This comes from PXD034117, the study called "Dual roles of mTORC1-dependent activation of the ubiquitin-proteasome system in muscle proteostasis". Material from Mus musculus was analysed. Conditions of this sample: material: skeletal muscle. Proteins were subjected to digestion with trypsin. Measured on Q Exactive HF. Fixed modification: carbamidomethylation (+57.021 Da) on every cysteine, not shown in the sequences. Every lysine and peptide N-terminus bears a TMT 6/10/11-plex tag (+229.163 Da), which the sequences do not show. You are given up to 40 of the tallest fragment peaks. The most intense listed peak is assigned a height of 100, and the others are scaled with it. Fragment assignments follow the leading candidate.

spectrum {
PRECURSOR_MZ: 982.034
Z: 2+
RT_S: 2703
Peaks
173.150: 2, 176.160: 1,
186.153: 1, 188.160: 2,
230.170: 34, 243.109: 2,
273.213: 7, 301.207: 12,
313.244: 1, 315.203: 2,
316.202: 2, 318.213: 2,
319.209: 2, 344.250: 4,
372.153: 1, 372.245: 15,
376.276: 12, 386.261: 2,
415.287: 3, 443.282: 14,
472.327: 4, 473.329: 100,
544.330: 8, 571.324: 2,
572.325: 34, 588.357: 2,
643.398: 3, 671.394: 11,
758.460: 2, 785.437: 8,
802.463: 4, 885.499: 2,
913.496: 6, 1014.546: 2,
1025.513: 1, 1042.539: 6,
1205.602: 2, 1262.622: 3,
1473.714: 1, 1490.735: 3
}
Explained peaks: 376.276 is y1, 473.329 is y2, 588.357 is y3, 758.460 is y5, 301.207 is b1, 372.245 is b2, 443.282 is b3, 572.325 is b4, 671.394 is b5, 785.437 is b6, 913.496 is b7, 1042.539 is b8, 1205.602 is b9, 1262.622 is b10, 1490.735 is b12, 571.324 is y3-NH3, 1025.513 is b8-NH3, 1473.714 is b12-NH3, 273.213 is a1, 344.250 is a2, 415.287 is a3, 544.330 is a4, 643.398 is a5, 885.499 is a7, 1014.546 is a8, 243.109 is internal-NQ, 372.153 is internal-NQE, 230.170 is whole tag
Putative IDs:
- AAAEVNQEYGLDPK	99%
Mods: only the fixed ones
Calculated monoisotopic mass: 1962.0464 Da
Intensity explained: 92%
Backbone bonds with an ion: 13 of 13
Protein: Fumarate hydratase, mitochondrial (Fh, P97807)
Species: Mus musculus
Measured neutral mass: 1962.053 Da